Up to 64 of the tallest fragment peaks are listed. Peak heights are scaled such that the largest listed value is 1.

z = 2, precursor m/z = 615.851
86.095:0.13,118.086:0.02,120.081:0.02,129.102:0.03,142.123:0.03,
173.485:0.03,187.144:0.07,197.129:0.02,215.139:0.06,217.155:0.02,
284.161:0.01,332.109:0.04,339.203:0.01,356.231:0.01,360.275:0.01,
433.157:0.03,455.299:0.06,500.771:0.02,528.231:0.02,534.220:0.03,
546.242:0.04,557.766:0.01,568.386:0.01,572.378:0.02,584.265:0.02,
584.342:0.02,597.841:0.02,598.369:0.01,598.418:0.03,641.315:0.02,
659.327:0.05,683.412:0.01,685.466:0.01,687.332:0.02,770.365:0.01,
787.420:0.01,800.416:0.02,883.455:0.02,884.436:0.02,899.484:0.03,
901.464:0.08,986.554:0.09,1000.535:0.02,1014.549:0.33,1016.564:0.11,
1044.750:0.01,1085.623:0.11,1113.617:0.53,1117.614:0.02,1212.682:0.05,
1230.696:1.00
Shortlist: {"ITSEDIKNLVV": 0.99}
Theoretical neutral mass: 1229.6867 Da | Share of listed intensity explained: 86% | Cleavages seen: 8 of 10 | Source protein: ATP-dependent 6-phosphofructokinase, muscle type (PFKM, P08237) | Organism: Homo sapiens | Observed mass: 1229.687 Da | Residues the ladder does not order: S3-D5
Assignments: prec (1230.696), b10 (1113.617), b9 (1014.549), L/I immonium (86.095), a10 (1085.623), y9 (1016.564), a9 (986.554), b8 (901.464), a2 (187.144), internal KNLV (455.299), b2 (215.139), b6 (659.327), b5 (546.242), internal SED (332.109), internal TSED (433.157), y5 (572.378), y2 (217.155), y1 (118.086), b8-H2O (883.455), y10 (1117.614), b5-H2O (528.231), b2-H2O (197.129), b8-NH3 (884.436), b6-H2O (641.315), b7 (787.420), b3-H2O (284.161), internal IKN (356.231), y6 (685.466)

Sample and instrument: The sample was taken from Homo sapiens. No digest: the peptides were measured without adding a protease. Analysis was carried out on Orbitrap Fusion.